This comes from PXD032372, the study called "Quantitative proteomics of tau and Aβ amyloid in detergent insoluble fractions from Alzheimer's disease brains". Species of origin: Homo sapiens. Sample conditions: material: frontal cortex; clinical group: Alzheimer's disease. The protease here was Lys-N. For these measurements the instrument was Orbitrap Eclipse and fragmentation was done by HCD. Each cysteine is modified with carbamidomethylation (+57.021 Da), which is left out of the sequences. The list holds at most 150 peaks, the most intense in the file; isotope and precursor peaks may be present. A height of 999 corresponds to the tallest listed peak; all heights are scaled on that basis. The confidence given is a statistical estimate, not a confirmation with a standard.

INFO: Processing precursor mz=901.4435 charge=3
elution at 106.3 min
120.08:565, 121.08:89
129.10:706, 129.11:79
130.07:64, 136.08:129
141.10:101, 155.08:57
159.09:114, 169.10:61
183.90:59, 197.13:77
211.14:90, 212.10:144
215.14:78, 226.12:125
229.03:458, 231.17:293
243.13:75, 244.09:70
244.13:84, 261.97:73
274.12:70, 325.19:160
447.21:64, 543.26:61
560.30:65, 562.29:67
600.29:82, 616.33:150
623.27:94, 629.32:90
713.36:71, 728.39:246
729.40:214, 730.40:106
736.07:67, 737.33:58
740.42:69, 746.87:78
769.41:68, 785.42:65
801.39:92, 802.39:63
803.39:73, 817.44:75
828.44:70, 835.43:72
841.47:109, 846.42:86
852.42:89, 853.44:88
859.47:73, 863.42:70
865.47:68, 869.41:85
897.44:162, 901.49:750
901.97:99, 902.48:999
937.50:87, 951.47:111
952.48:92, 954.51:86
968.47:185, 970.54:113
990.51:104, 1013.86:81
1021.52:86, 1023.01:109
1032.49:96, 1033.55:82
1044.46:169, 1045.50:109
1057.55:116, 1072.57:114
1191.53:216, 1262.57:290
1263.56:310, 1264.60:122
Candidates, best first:
1. KDATNVGDEGGFAPNILENSEALELV: 0.90
Chemical formula: C116H184N30O44
Calculated mass: 2701.3083 Da
Bond coverage: 8 of 25
Species: Homo sapiens
Precursor neutral mass: 2701.309 Da
Order not fixed by the main ion series: K1-D2, A3-V6, G7-D8, E9-G11, P14-N15, I16-E24, L25-V26
What each peak is: 120.08 -> Imm-F | 1263.56 -> b13+i | 231.17 -> y2 | 1262.57 -> b13 | 1191.53 -> b12 | 1044.46 -> b11 | 325.19 -> internal-PNI | 226.12 -> b2-18 | 623.27 -> b13-17(2+) | 801.39 -> b8 | 629.32 -> b6 | 121.08 -> Imm-F+i | 244.13 -> b2 | 244.09 -> internal-EGG | 802.39 -> b8+i | 737.33 -> b15(2+)